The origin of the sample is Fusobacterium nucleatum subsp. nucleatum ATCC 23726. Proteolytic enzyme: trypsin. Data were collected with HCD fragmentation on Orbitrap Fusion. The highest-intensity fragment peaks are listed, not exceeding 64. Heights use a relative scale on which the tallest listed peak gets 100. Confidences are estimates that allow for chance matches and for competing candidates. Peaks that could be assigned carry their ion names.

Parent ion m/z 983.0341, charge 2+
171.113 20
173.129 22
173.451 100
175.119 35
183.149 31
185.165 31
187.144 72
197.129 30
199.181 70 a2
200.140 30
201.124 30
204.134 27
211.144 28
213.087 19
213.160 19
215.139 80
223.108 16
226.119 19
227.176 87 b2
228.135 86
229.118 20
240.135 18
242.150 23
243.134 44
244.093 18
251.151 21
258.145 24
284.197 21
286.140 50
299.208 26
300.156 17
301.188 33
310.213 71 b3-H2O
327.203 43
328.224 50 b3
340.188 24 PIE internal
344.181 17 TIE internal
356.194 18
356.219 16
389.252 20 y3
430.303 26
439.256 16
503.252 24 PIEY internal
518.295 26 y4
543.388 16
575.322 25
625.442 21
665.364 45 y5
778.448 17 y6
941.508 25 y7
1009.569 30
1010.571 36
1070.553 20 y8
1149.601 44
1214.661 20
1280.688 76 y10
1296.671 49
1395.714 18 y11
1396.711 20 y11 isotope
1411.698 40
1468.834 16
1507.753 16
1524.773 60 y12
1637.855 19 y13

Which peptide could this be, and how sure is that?
ILTIEDPIEYIFENKK (99%)